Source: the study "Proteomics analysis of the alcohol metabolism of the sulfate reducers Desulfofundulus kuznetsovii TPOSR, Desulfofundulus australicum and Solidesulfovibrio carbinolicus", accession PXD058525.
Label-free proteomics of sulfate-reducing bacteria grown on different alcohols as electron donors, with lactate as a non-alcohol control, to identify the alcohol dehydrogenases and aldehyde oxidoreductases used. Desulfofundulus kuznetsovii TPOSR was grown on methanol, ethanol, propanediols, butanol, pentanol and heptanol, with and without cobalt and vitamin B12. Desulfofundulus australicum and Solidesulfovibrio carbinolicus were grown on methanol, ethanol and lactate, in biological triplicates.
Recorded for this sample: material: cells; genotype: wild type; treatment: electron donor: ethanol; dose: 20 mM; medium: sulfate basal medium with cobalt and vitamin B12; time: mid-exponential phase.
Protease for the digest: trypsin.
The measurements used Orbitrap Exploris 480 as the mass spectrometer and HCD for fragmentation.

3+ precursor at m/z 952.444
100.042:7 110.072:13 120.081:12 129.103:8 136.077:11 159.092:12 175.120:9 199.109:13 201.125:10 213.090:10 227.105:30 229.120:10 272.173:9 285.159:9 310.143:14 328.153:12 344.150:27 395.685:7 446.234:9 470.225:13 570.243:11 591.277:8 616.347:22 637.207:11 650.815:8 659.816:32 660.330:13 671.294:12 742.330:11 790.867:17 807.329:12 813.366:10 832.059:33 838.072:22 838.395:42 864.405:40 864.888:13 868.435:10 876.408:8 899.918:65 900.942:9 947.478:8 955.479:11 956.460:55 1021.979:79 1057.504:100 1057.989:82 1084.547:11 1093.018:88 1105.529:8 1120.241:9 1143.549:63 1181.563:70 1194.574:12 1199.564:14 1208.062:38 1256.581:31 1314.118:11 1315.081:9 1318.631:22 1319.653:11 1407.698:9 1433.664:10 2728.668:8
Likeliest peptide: LDDPETAAMLAFFDHPESHDAVAAER
Estimated probability: 0.99
Chemical formula: C124H183N33O43S | Calculated monoisotopic mass: 2854.2868 Da | Bonds covered: 19 of 25 | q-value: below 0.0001 | From protein: Porphobilinogen deaminase (hemC, A0A4P6HNC7) | Residues: 206-231 | Residues the ladder does not order: L1-D2, P16-E17, H19-D20, A21-V22, A23-E25
Fragment annotation: imm. H 110.072, imm. F 120.081, y1 175.120, int. PE-CO 199.109, a2 201.125, int. DP 213.090, int. PE 227.105, b2 229.120, int. PET-H2O 310.143, int. PET 328.153, b3 344.150, y4 446.234, int. PETAA 470.225, b5 570.243, y11 2+ 591.277, y6 616.347, y12-H2O 2+ 650.815, y12 2+ 659.816, b6 671.294, b7 742.330, y14 2+ 790.867, b8 813.366, y15 2+ 864.405, y8 868.435, y24 3+ 876.408, y16 2+ 899.918, y9 955.479, y17 2+ 956.460, y18 2+ 1021.979, b10 1057.504, y20 2+ 1093.018, y21 2+ 1143.549, y11 1181.563, y22-NH3 2+ 1199.564, y22 2+ 1208.062, y23 2+ 1256.581, y24 2+ 1314.118, y12 1318.631, y13 1433.664